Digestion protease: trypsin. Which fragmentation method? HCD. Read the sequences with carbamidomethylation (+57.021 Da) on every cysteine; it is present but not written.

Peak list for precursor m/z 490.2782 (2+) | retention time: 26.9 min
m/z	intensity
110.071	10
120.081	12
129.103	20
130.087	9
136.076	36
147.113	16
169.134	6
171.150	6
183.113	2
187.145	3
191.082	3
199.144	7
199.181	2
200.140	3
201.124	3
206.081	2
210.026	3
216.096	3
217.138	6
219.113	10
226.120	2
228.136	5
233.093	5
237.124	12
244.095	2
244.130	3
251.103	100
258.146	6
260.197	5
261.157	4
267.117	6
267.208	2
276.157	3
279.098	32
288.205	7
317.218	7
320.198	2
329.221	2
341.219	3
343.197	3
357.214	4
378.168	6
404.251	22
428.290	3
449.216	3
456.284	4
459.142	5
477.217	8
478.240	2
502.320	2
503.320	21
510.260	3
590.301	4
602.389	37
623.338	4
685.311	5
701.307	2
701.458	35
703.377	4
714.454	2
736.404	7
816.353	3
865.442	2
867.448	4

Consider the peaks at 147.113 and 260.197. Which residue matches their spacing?
That is a gap of 113.084, so it matches leucine or isoleucine (L/I) (residue mass 113.084).

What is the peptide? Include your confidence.
DYVVVSGLK
P(correct): 99%

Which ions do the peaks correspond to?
{"129.10": "y1-H2O", "130.09": "y1-NH3", "136.08": "imm(Y)", "147.11": "y1", "171.15": "internal VV-CO", "199.14": "internal VV", "226.12": "internal VSG-H2O", "244.13": "internal VSG", "251.10": "a2", "258.15": "internal SGL", "260.20": "y2", "279.10": "b2", "317.22": "y3", "343.20": "internal VVSG", "357.21": "internal VSGL", "378.17": "b3", "404.25": "y4", "503.32": "y5", "602.39": "y6", "701.46": "y7"}

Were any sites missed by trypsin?
None were missed.

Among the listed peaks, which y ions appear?
y1, y2, y3, y4, y5, y6 and y7.

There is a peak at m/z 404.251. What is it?
The peak at m/z 404.251 is the ion y4, which here means the last 4 residues (SGLK), charge 1+.

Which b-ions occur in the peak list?
b2 and b3.